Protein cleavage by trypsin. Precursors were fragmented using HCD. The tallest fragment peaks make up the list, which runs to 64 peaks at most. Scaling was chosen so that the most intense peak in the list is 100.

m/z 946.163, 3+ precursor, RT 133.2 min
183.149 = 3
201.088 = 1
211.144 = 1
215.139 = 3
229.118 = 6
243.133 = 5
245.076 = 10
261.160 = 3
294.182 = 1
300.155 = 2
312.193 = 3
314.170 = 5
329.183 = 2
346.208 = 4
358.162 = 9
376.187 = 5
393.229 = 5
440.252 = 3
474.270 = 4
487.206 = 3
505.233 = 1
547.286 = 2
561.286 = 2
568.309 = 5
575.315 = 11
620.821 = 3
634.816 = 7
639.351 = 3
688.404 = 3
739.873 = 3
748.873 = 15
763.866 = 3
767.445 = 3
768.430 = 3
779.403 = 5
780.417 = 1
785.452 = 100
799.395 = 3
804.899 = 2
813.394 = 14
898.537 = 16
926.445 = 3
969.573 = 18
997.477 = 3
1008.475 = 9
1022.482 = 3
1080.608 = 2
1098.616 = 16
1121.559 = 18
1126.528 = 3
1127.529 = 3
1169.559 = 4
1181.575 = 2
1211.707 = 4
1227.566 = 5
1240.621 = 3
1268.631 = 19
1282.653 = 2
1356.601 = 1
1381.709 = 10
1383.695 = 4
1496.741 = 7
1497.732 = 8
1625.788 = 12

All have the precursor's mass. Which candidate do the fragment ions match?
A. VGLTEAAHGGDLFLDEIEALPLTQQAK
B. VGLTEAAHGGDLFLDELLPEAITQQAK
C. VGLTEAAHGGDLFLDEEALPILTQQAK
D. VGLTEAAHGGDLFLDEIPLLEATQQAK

A, that is, VGLTEAAHGGDLFLDEIEALPLTQQAK. b and y ion matches: 21 for A, 17 for B, 17 for C and 16 for D.

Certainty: 0.99
Peak annotations: 183.149 is int. LP-CO; 201.088 is int. EA; 211.144 is int. LP; 215.139 is int. LT; 229.118 is int. DL; 243.133 is int. EI; 245.076 is int. DE; 261.160 is int. LF; 294.182 is int. PLT-H2O; 312.193 is int. PLT; 314.170 is int. IEA; 329.183 is y_3-NH3; 346.208 is y_3; 358.162 is int. LDE; 376.187 is int. DLF; 393.229 is y_7²⁺; 440.252 is int. PLTQ; 474.270 is y_4; 487.206 is int. DEIE; 505.233 is int. FLDE; 561.286 is b_12²⁺; 568.309 is int. PLTQQ; 575.315 is y_5; 634.816 is b_13²⁺; 688.404 is y_6; 739.873 is b_15-H2O²⁺; 748.873 is b_15²⁺; 767.445 is y_7-H2O; 768.430 is y_7-NH3; 779.403 is b_8; 785.452 is y_7; 813.394 is b_16²⁺; 898.537 is y_8; 969.573 is y_9; 1008.475 is b_11; 1080.608 is y_10-H2O; 1098.616 is y_10; 1121.559 is b_12; 1211.707 is y_11; 1268.631 is b_13; 1381.709 is b_14; 1496.741 is b_15; 1497.732 is b_15 M+1; 1625.788 is b_16